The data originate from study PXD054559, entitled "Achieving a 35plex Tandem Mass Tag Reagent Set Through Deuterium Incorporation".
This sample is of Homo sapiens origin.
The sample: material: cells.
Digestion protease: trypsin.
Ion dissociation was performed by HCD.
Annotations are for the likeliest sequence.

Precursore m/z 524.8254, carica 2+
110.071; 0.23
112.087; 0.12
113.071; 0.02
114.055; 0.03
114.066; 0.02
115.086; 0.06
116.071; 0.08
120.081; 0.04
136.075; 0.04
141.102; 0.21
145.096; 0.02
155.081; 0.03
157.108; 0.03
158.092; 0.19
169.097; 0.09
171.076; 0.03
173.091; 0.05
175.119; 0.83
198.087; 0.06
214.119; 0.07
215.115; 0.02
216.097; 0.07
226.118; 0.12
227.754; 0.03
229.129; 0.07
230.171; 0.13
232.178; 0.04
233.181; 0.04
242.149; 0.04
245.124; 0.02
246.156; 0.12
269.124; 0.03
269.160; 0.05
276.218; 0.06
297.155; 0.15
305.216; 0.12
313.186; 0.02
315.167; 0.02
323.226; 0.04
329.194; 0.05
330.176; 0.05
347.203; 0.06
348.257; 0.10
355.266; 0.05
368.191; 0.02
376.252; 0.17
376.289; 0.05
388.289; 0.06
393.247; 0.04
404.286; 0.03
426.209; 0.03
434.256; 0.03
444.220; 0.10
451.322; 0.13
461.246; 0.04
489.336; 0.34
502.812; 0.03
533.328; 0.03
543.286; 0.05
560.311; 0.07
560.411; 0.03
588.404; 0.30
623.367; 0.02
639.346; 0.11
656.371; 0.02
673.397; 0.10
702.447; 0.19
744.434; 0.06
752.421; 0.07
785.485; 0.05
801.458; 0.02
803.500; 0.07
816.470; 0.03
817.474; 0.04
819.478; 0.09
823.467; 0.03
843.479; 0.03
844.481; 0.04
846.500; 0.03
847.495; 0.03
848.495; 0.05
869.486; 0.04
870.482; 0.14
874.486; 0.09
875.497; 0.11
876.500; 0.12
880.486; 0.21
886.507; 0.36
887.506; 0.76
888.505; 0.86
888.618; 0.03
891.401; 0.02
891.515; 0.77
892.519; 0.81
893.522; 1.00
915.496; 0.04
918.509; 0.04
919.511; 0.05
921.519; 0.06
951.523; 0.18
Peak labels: [(175.119, "y1+"), (489.336, "b2+"), (588.404, "b3+"), (158.092, "y1-NH3+"), (702.447, "b4+"), (376.252, "b1+"), (297.155, "internal VNT-H2O"), (246.156, "y2+"), (305.216, "intact tag"), (112.087, "immonium R-NH3"), (348.257, "a1+"), (444.220, "y4-NH3+"), (673.397, "y6+"), (229.129, "y2-NH3+"), (560.311, "y5+"), (803.500, "b5+"), (347.203, "y3+"), (330.176, "y3-NH3+"), (329.194, "y3-H2O+"), (543.286, "y5-NH3+"), (785.485, "b5-H2O+"), (461.246, "y4+"), (157.108, "y1-H2O+"), (560.411, "a3+"), (656.371, "y6-NH3+"), (315.167, "internal VNT")]
Rank 1: [TMTpro]-AIVNTAR, 99%
PTMs: a TMTpro tag on the N-terminus
Theoretical neutral mass: 1047.6361 Da
Precursor error: +0.1 ppm
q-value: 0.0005
Source protein: Dual E2 ubiquitin-conjugating enzyme/E3 ubiquitin-protein ligase BIRC6 (BIRC6, Q9NR09)
Taxon: Homo sapiens
Order not fixed by the main ion series: none